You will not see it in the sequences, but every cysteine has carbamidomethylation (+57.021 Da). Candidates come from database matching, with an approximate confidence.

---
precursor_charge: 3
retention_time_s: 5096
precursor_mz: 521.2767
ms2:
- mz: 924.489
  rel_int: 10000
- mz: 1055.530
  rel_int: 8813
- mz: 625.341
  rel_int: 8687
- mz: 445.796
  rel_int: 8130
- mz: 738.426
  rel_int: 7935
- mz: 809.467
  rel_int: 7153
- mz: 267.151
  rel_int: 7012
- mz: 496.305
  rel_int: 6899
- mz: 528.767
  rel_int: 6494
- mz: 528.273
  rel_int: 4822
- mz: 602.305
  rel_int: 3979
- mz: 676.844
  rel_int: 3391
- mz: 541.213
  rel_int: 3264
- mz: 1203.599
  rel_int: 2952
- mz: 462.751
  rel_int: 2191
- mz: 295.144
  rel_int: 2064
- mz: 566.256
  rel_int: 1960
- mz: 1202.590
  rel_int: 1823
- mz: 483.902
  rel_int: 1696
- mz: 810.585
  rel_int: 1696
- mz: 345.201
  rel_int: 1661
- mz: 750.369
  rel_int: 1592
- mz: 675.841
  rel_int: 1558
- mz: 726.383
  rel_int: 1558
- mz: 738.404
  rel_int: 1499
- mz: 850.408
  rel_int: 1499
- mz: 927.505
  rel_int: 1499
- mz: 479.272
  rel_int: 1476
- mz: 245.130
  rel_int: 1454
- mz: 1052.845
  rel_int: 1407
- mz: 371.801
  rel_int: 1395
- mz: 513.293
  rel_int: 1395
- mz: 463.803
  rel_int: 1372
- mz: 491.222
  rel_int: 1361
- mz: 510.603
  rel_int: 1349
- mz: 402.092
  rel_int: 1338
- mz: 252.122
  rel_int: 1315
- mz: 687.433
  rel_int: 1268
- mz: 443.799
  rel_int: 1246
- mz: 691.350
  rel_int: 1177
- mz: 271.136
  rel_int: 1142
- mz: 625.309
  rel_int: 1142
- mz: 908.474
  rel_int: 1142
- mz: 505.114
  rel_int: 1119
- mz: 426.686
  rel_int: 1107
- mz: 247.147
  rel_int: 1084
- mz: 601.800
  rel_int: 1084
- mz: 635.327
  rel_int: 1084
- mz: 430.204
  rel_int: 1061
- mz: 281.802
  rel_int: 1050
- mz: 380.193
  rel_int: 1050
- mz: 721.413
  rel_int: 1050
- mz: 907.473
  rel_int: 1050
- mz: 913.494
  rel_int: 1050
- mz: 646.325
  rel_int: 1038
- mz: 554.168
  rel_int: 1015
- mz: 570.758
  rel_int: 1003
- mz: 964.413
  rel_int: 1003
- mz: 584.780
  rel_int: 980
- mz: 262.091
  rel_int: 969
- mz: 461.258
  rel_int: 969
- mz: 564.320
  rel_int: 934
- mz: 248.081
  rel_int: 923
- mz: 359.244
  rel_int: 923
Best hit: LVFFMDAIEHIAR
Conf.: very strong, 99%
PTMs: none
Monoisotopic mass: 1560.8123 Da
Precursor mass error: -2.6 ppm
Share of listed intensity explained: 56%
Bonds covered: 8 of 12
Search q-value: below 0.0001
Precursor neutral mass: 1560.808 Da
Fragment ions:
* 924.489 = y8
* 1055.530 = y9
* 625.341 = y5
* 738.426 = y6
* 809.467 = y7
* 267.151 = internal-FF-CO
* 496.305 = y4
* 528.273 = y9(2+)
* 602.305 = b10(2+)
* 541.213 = internal-FFMD
* 1203.599 = b10
* 462.751 = y8(2+)
* 295.144 = internal-FF
* 1202.590 = y10
* 479.272 = y4-NH3
* 908.474 = y8-NH3 13C
* 247.147 = internal-VF
* 601.800 = y10(2+)
* 380.193 = internal-IEH
* 721.413 = y6-NH3
* 907.473 = y8-NH3
* 359.244 = y3

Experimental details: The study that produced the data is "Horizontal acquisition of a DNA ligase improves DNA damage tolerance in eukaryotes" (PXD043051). Sample organism: Adineta vaga. Conditions of this sample: material: whole animal soluble protein extract. The digesting enzyme was trypsin. Instrument = timsTOF Pro.